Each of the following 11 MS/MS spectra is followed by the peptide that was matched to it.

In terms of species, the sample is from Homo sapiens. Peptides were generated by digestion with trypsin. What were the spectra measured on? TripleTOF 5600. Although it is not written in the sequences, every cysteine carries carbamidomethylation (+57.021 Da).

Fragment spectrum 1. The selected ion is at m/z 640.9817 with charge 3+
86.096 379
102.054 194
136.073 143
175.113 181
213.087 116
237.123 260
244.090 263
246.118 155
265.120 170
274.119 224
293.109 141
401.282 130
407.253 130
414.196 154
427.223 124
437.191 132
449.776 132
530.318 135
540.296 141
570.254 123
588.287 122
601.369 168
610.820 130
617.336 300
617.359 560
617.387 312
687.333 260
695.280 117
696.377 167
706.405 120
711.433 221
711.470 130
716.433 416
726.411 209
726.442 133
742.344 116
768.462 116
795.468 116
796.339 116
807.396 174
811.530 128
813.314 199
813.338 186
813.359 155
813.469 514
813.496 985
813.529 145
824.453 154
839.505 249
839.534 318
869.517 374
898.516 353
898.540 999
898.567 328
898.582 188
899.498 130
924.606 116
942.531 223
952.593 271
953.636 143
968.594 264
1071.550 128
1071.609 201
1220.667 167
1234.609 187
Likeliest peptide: GGEAVCLYEEPVSELLR (high, 99%)
Mass error: -3.4 ppm; Explained intensity: 28%; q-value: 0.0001; Neutral mass: 1919.923 Da
Marked peaks:
86.096  imm. L/I
102.054  imm. E
136.073  imm. Y
244.090  b3+
401.282  y3+
407.253  y7++
414.196  b5+
617.359  y5+
716.433  y6+
795.468  y7-H2O+
813.496  y7+
942.531  y8+
1071.550  y9+
1234.609  y10+

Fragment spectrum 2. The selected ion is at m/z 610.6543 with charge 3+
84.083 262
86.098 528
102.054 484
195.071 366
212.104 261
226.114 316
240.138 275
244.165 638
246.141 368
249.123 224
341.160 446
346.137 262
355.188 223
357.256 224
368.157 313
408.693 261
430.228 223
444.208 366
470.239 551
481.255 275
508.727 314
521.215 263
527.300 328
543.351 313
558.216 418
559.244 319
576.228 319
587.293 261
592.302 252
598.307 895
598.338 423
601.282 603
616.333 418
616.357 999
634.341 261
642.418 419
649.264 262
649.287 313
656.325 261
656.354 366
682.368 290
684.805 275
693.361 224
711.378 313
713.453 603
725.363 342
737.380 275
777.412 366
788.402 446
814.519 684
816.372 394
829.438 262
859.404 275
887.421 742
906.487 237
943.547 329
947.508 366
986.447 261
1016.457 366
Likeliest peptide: IRQEECAETAVSVIPK (high, 99%)
Mass error: +3.2 ppm; Explained intensity: 35%; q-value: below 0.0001; Neutral mass: 1828.941 Da
Marked peaks:
86.098  imm. L/I
102.054  imm. E
244.165  y2+
357.256  y3+
408.693  b6++
444.208  b7++
508.727  b8++
527.300  b4+
543.351  y5+
559.244  b9++
642.418  y6+
656.325  b5+
713.453  y7+
814.519  y8+
816.372  b6+
887.421  b7+
943.547  y9+
1016.457  b8+

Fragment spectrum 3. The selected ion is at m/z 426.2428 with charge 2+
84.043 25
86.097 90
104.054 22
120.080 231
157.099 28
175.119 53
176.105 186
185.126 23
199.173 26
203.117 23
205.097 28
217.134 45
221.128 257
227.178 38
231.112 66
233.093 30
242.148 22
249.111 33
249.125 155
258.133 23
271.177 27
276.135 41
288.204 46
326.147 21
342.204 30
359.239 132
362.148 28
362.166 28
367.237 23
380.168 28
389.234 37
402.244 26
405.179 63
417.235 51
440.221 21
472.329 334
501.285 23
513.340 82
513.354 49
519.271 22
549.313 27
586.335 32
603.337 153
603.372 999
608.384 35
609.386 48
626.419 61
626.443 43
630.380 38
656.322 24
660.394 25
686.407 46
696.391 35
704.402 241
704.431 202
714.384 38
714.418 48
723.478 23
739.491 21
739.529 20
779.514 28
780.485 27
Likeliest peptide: FTMLALR (high, 99%)
Mass error: -2.9 ppm; Explained intensity: 60%; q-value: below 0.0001; Neutral mass: 850.471 Da
Marked peaks:
86.097  imm. L/I
104.054  imm. M
120.080  imm. F
175.119  y1+
221.128  a2+
231.112  b2-H2O+
249.125  b2+
271.177  y2-NH3+
288.204  y2+
359.239  y3+
362.148  b3-H2O+
380.168  b3+
417.235  precursor-H2O++
472.329  y4+
586.335  y5-NH3+
603.372  y5+
686.407  y6-H2O+
704.402  y6+

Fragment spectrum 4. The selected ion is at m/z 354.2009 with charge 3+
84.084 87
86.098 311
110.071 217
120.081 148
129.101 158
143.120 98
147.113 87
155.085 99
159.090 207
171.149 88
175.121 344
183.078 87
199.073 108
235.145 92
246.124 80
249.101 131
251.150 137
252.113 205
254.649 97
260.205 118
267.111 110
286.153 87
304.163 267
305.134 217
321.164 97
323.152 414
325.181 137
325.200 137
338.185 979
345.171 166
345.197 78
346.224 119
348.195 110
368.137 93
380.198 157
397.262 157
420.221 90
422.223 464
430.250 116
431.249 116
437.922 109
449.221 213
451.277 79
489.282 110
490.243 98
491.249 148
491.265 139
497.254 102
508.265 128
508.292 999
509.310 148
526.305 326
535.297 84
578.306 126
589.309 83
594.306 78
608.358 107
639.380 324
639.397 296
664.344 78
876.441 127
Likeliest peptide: HNAVIEHLK (high, 99%)
Mass error: -1.6 ppm; Explained intensity: 40%; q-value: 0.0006; Neutral mass: 1059.581 Da
Marked peaks:
86.098  imm. L/I
110.071  imm. H
147.113  y1+
252.113  b2+
254.649  y4-H2O++
260.205  y2+
305.134  b3-H2O+
323.152  b3+
348.195  precursor-H2O+++
380.198  internal IEH
397.262  y3+
422.223  b4+
508.292  y4-H2O+
526.305  y4+
535.297  b5+
639.380  y5+
664.344  b6+

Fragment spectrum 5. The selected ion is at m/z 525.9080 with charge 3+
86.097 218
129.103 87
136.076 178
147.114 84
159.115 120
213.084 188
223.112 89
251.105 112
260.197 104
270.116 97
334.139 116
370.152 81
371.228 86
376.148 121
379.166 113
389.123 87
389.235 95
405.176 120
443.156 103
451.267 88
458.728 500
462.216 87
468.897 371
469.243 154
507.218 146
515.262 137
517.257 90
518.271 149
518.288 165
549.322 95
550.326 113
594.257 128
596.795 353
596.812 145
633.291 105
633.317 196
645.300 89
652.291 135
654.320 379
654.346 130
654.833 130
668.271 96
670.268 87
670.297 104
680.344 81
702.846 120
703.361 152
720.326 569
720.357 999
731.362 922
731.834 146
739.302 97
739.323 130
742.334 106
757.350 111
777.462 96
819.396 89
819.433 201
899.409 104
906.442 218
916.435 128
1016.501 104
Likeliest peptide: YSGAYGASVSDEELK (high, 99%)
Mass error: -5.0 ppm; Explained intensity: 33%; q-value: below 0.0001; Neutral mass: 1574.702 Da
Marked peaks:
86.097  imm. L/I
129.103  y1-H2O+
136.076  imm. Y
147.114  y1+
223.112  a2+
251.105  b2+
260.197  y2+
371.228  y3-H2O+
379.166  b4+
389.235  y3+
518.288  y4+
633.317  y5+
652.291  b7-H2O+
654.320  y13-H2O++
670.297  b7+
720.357  y6+
739.302  b8-H2O+
906.442  y8+
1016.501  y10-H2O+

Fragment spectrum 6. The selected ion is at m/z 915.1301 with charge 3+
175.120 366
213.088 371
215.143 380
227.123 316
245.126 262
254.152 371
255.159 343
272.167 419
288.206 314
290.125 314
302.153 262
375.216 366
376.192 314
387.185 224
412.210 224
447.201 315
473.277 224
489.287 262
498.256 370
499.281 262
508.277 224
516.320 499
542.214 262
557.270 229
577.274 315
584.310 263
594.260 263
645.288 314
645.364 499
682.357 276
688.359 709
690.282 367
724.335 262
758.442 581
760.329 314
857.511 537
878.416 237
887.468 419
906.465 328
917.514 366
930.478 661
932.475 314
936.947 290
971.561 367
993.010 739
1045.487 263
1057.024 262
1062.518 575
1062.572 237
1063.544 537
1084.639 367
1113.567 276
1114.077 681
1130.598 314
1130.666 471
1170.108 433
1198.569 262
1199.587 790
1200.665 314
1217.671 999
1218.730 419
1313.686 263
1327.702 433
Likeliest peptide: GSLSSNDVPLPDYAQDLNVIEEVIR (fairly high, 90%)
Mass error: -1.0 ppm; Explained intensity: 20%; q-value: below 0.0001; Neutral mass: 2742.368 Da
Marked peaks:
175.120  y1+
288.206  y2+
499.281  y4-NH3+
516.320  y4+
645.364  y5+
758.442  y6+
857.511  y7+
887.468  y15++
971.561  y8+
1084.639  y9+
1327.702  y11+

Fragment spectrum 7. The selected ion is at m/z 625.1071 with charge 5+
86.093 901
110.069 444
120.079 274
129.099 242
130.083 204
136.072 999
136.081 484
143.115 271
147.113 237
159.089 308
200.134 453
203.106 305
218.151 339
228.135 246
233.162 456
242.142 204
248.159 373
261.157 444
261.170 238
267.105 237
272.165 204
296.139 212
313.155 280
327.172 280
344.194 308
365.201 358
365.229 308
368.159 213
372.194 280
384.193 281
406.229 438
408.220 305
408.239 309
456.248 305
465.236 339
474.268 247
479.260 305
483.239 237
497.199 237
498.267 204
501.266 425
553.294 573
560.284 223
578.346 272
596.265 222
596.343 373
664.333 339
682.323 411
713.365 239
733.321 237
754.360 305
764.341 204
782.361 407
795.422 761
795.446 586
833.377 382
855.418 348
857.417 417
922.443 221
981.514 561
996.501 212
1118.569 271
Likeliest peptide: VATTAGLYGSNLMEHTEIDHWLEFSATK (fairly high, 90%)
Mass error: +4.1 ppm; Explained intensity: 32%; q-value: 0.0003; Neutral mass: 3120.499 Da
Marked peaks:
110.069  imm. H
120.079  imm. F
143.115  a2+
147.113  y1+
248.159  y2+
272.165  b3+
368.159  internal EHT
406.229  y4+
497.199  internal EHTE
501.266  b6+
553.294  y5+
596.343  b7-H2O+
664.333  y6-H2O+
782.361  y20+++
795.422  y7+
857.417  y14++
981.514  y8+
1118.569  y9+

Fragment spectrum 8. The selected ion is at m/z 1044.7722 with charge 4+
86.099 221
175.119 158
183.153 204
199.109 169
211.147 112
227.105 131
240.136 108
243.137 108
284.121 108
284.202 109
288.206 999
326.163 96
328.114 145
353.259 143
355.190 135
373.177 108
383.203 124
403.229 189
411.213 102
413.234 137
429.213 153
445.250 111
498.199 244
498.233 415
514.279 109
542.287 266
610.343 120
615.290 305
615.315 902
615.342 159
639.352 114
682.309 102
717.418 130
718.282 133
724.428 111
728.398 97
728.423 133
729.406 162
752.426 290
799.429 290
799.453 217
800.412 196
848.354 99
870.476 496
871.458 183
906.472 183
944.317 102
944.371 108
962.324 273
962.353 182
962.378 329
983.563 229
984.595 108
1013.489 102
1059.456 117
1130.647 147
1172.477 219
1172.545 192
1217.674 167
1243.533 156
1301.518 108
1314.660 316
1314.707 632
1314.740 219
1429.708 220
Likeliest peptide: GILEEPLPSTSSEEEDPLAGISLPEGVDPSFLAALPDDIR (fairly high, 90%)
Mass error: -2.1 ppm; Explained intensity: 52%; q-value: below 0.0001; Neutral mass: 4175.060 Da
Marked peaks:
86.099  imm. L/I
175.119  y1+
199.109  internal EP-CO
211.147  internal PL
227.105  internal EP
243.137  internal LE
284.202  b3+
288.206  y2+
328.114  internal PDD
373.177  internal PSTS
403.229  y3+
413.234  b4+
445.250  internal PSFL
542.287  b5+
615.315  y5+
639.352  b6+
724.428  a7+
728.398  y6+
752.426  b7+
799.429  y7+
870.476  y8+
906.472  y17++
983.563  y9+
1130.647  y10+
1217.674  y11+
1314.707  y12+
1429.708  y13+

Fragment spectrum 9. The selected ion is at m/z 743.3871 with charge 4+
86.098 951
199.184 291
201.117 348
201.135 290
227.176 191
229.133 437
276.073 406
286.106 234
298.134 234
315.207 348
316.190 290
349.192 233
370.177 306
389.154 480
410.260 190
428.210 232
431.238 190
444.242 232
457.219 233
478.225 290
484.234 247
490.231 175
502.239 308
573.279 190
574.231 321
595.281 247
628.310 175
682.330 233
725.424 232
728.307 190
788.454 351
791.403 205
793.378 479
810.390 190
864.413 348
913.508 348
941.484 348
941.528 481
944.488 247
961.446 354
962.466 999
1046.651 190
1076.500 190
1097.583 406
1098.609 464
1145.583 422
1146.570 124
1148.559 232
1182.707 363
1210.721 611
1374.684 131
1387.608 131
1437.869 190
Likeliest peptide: LGRPTLSSEVGIIICDIANPASLDEMAK (fairly high, 90%)
Mass error: -0.3 ppm; Explained intensity: 19%; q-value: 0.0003; Neutral mass: 2969.519 Da
Marked peaks:
86.098  imm. L/I
349.192  y3+
478.225  y4+
725.424  b7+
793.378  y7+
864.413  y8+
1097.583  b11+
1374.684  y13+

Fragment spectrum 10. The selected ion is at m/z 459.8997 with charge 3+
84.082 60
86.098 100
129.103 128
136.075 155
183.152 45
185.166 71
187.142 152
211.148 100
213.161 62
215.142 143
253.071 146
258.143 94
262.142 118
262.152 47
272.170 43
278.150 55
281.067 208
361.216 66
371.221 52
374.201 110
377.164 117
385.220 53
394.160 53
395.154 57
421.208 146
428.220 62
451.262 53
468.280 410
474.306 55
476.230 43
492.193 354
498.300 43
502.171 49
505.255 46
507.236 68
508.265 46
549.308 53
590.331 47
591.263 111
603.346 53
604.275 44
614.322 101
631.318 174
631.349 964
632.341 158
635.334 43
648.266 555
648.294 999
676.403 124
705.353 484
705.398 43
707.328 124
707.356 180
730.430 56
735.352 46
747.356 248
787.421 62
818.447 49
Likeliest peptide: KEPLYVGVDDDK (high, 99%)
Mass error: -3.7 ppm; Explained intensity: 50%; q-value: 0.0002; Neutral mass: 1376.677 Da
Marked peaks:
84.082  imm. K-NH3
86.098  imm. L/I
129.103  y1-H2O+
136.075  imm. Y
258.143  b2+
262.142  y2+
377.164  y3+
385.220  b7-H2O++
451.262  b4-NH3+
468.280  b4+
492.193  y4+
591.263  y5+
603.346  a5+
614.322  b5-NH3+
631.349  b5+
648.294  y6+
747.356  y7+
787.421  b7+

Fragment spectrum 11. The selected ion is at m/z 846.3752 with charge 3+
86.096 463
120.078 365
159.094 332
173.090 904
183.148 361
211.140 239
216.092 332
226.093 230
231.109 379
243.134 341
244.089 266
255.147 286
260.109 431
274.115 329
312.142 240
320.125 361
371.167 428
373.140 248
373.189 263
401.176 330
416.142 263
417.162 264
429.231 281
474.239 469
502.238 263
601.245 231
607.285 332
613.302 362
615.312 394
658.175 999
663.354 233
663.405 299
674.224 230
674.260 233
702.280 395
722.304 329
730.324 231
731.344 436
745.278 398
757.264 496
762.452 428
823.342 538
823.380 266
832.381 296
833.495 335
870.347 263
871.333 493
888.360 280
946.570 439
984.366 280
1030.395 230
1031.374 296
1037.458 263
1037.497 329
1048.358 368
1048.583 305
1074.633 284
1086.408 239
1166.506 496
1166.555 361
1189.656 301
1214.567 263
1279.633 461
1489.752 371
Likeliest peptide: NTGDADQWCPLLETLTDAEMEK (fairly high, 90%)
Mass error: -2.4 ppm; Explained intensity: 30%; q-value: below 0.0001; Neutral mass: 2536.104 Da
Marked peaks:
86.096  imm. L/I
159.094  imm. W
260.109  y4-NH3++
417.162  internal TDAE
607.285  y5+
702.280  b7+
722.304  y6+
823.342  y7+
870.347  b8-H2O+
871.333  b8-NH3+
888.360  b8+
1030.395  b9-H2O+
1031.374  b9-NH3+
1037.497  y9+
1048.358  b9+
1166.506  y10+
1279.633  y11+
1489.752  y13+